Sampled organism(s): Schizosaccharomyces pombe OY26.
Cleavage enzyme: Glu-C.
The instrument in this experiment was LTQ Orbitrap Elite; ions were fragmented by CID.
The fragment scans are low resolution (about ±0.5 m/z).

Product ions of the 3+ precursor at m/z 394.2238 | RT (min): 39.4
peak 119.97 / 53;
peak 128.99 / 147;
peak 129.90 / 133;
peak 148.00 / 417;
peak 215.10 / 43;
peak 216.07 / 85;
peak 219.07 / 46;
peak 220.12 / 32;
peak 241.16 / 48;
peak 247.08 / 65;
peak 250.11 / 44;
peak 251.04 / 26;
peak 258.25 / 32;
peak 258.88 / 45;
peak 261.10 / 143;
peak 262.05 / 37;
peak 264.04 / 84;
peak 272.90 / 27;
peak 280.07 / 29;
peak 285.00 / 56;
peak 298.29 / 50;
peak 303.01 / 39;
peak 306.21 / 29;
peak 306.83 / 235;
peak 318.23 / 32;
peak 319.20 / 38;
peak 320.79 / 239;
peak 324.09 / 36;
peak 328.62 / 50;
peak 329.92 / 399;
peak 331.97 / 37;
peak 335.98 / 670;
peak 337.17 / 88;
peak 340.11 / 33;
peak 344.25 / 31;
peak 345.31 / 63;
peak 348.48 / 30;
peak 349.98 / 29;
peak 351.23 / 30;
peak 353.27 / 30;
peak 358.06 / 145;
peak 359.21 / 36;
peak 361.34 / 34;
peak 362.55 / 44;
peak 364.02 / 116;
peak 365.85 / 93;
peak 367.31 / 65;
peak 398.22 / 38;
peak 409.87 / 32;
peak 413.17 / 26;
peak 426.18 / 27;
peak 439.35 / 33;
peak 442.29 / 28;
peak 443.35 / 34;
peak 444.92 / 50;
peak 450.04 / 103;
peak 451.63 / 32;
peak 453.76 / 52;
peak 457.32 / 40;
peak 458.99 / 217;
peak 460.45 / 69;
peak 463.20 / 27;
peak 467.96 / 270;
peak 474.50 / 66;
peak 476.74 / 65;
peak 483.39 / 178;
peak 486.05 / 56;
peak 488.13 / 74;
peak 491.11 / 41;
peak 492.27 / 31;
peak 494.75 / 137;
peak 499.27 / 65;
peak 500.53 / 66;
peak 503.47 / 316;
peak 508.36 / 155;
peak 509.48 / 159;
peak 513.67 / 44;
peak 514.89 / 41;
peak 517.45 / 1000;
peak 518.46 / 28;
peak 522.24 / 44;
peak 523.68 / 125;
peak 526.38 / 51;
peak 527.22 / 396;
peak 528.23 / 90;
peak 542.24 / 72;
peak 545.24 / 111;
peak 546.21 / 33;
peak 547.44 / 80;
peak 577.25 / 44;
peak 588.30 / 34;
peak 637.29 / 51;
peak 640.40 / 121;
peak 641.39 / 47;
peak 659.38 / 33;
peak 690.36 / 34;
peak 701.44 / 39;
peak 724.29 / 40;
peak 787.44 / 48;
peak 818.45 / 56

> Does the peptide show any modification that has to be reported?
No, none to report.

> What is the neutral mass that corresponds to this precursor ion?
First m/z − 1.00728, then × 3: 1179.650 Da.

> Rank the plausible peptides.
SKKLSDKFVE
Match probability: 99%

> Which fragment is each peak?
y1 148.00
b2 216.07
y2 247.08
b6^2+ 329.92
b3 344.25
b4 457.32
b8-18^2+ 458.99
b8^2+ 467.96
y8^2+ 483.39
b9-18^2+ 508.36
b9^2+ 517.45
y4 522.24
y9^2+ 547.44
y5 637.29
b6 659.38
y6 724.29
b7 787.44

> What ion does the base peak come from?
m/z 517.45 is due to b9^2+, that is, the first 9 residues (SKKLSDKFV), charge 2+.